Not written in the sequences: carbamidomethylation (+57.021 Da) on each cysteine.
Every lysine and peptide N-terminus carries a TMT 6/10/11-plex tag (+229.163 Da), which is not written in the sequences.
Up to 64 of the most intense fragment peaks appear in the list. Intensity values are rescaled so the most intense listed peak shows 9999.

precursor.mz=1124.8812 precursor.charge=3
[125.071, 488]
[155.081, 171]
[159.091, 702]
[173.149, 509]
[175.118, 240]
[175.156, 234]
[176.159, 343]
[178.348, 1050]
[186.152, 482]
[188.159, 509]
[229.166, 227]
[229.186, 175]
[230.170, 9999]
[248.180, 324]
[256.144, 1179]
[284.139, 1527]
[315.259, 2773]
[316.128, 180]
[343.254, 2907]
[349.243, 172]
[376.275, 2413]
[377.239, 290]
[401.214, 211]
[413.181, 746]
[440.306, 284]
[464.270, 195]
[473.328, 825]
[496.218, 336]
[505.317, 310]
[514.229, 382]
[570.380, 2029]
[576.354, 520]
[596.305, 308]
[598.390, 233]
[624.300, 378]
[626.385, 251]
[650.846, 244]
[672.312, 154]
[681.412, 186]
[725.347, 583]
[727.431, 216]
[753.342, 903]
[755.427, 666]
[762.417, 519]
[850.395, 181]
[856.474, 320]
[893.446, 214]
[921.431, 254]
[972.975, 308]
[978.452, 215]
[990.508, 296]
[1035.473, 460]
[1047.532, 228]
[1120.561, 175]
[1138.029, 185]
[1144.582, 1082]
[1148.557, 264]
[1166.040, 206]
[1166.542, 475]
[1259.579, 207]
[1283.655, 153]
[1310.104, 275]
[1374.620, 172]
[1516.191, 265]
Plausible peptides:
1. LPWETWGSGGEGNSAGGAERPGPMGEAEK (confidence 0.99)
Elemental formula: C140[13C]8H224N38[15N]2O48S | Calculated monoisotopic mass: 3371.6246 Da | Mass error: -0.9 ppm | Matched intensity: 60% | Cleavages seen: 14 of 28 | Precursor neutral mass: 3371.622 Da | Residues whose order the peaks leave open: G7-E19, P23-M24, G25-E26
Annotated peaks: immonium W = 159.091, cleaved tag = 230.170, a1 = 315.259, b1 = 343.254, y1 = 376.275, int(PWE) = 413.181, b2 = 440.306, y2 = 505.317, int(PWET) = 514.229, y3 = 576.354, a3 = 598.390, b3 = 626.385, y10²⁺ = 650.846, a4 = 727.431, b4 = 755.427, y5 = 762.417, b5 = 856.474, y27³⁺ = 978.452, y7 = 990.508, y8 = 1047.532, y9 = 1144.582, y23²⁺ = 1166.040, y23²⁺ iso1 = 1166.542, y10-NH3 = 1283.655

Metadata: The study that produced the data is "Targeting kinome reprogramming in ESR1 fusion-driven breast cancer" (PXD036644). Species in the dataset: Homo sapiens and Mus musculus. Enzymatic digestion was performed using trypsin. Acquired on LTQ Orbitrap with HCD.